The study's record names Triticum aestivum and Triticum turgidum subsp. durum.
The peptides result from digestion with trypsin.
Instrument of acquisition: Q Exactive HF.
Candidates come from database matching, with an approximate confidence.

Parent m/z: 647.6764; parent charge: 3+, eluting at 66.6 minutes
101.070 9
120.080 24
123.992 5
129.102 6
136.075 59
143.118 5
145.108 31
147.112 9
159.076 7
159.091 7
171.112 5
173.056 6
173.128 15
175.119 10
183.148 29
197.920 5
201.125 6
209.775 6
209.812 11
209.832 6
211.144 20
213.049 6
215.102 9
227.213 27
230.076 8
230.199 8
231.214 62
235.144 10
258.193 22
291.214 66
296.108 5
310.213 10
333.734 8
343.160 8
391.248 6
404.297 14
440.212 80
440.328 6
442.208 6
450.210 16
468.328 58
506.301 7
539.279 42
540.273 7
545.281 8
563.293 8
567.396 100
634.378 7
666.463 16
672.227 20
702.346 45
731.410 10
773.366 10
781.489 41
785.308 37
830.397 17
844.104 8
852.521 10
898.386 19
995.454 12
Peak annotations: y1 at 291.214 | y2 at 440.212 | y3 at 539.279 | y4 at 702.346 | y5 at 773.366 | y6 at 830.397 | b1 at 258.193 | b3 at 468.328 | b4 at 567.396 | b5 at 666.463 | b6 at 781.489 | b7 at 852.521 | y4-17(2+) at 343.160 | a1 at 230.199 | a3 at 440.328 | internal AS at 159.076 | internal GD at 173.056 | internal PI-28 at 183.148 | internal PI at 211.144 | internal VD at 215.102 | internal GDG at 230.076 | internal PIV at 310.213 | Y immonium at 136.075 | whole tag at 145.108
Candidate: [+144.1021]-LPIVVDASGDGAYVC[+45.9877]K[+144.1021]
P(correct): 99%
Modified residues: an iTRAQ 4-plex tag on the N-terminus, methylthio (MMTS) blocking on C15 and an iTRAQ 4-plex tag on K16
Calculated mass: 1939.9991 Da
Mass error: +4.3 ppm
Matched intensity: 62%
Observed mass: 1940.007 Da
Residues whose order the peaks leave open: P2-I3, S8-D10